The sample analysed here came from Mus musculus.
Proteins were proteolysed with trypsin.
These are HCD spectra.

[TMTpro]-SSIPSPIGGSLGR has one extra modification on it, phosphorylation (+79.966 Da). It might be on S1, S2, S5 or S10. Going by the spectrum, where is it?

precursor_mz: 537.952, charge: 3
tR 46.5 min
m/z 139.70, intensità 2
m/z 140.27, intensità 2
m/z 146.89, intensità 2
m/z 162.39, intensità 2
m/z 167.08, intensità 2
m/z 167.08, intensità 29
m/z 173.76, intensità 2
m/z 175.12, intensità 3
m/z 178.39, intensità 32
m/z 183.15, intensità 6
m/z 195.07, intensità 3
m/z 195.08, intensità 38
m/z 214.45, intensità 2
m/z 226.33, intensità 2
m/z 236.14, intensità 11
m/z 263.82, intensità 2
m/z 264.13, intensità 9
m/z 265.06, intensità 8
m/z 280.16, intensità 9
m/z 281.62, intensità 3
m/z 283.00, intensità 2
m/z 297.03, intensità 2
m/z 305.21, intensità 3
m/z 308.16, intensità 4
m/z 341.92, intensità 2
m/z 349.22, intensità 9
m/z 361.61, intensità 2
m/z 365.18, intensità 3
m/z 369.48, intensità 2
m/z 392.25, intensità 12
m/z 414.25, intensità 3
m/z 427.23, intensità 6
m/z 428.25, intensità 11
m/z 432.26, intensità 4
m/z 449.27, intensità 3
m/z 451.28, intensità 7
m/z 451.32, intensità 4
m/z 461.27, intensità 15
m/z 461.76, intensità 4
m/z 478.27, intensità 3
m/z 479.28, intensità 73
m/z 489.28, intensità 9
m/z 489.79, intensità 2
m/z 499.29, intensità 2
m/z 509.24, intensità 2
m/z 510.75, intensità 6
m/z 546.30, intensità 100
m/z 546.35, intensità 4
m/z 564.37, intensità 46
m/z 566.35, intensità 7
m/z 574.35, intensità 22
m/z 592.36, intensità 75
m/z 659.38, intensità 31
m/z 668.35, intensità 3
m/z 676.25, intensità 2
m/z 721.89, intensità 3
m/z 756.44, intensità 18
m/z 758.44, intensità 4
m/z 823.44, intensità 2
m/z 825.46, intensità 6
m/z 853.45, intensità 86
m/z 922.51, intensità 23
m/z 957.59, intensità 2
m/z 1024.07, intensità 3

Supporting ion data: b2 at 479.28, y10^2 at 510.75 and b3 at 592.36. Fit: S5, not S2. When tested against b1 at 392.25, b2 at 479.28 and b3 at 592.36, the placement at S5 holds and the placement at S1 does not. y6 at 546.30, y7 at 659.38 and y8 at 756.44 will fit S5 but will not fit S10. S5 carries the modification: [TMTpro]-SSIPS[Phospho]PIGGSLGR.

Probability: 99%
Marked peaks: y6 at 546.30 | b3 at 592.36 | b2 at 479.28 | a3 at 564.37 | y7 at 659.38 | y10-H3PO4 at 922.51 | b3-H2O at 574.35 | y8 at 756.44 | b2-H2O at 461.27 | b1 at 392.25 | y5-H2O^2 at 236.14 | y5 at 489.28 | internal PS[Phospho] at 265.06 | a2 at 451.28 | y9-H3PO4 at 825.46 | y10^2 at 510.75 | y4 at 432.26 | y10-H3PO4^2 at 461.76 | b5-H3PO4 at 758.44 | y4-H2O at 414.25 | cleaved tag at 305.21 | y1 at 175.12